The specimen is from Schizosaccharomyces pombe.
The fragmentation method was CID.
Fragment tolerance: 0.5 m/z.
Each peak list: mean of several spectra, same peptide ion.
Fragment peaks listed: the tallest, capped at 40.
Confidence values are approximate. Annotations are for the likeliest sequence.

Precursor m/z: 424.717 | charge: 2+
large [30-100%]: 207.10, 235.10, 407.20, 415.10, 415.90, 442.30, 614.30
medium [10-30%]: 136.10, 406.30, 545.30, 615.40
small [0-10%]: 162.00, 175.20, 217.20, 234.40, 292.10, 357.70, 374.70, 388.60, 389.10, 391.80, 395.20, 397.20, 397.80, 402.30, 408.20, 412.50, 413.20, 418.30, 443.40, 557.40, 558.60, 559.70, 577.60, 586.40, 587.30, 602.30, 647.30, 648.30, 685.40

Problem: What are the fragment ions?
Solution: {"175.20": "y1", "442.30": "y4", "557.40": "y5", "614.30": "y6", "685.40": "y7", "235.10": "b2", "292.10": "b3", "407.20": "b4", "217.20": "b2-H2O", "389.10": "b4-H2O", "207.10": "a2", "415.90": "p-H2O++", "408.20": "b4 M+1", "443.40": "y4 M+1", "615.40": "y6 M+1"}

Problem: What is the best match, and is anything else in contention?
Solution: YAGDPVAR 99%

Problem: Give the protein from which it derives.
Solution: Spindle pole body component alp4 (alp4, Q9Y705), residues 269 to 276.